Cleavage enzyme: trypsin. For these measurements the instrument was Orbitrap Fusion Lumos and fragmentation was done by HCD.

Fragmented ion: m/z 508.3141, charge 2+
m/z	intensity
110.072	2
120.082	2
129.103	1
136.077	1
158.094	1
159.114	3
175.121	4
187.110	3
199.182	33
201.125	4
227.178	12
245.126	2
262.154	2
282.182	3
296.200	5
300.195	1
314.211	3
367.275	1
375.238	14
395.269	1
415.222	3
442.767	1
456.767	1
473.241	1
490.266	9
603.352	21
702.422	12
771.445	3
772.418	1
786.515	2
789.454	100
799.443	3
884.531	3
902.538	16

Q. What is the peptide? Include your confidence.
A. ILSVLDISR
Posterior probability: 0.99

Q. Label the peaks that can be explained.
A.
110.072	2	?
120.082	2	?
129.103	1	?
136.077	1	?
158.094	1	y1-NH3
159.114	3	internal SV-CO
175.121	4	y1
187.110	3	internal SV
199.182	33	a2
201.125	4	internal LS
227.178	12	b2
245.126	2	y2-NH3
262.154	2	y2
282.182	3	internal LSV-H2O
296.200	5	b3-H2O
300.195	1	internal LSV
314.211	3	b3
367.275	1	?
375.238	14	y3
395.269	1	b4-H2O
415.222	3	internal SVLD
442.767	1	y8-H2O++
456.767	1	?
473.241	1	y4-NH3
490.266	9	y4
603.352	21	y5
702.422	12	y6
771.445	3	y7-H2O
772.418	1	?
786.515	2	?
789.454	100	y7
799.443	3	?
884.531	3	y8-H2O
902.538	16	y8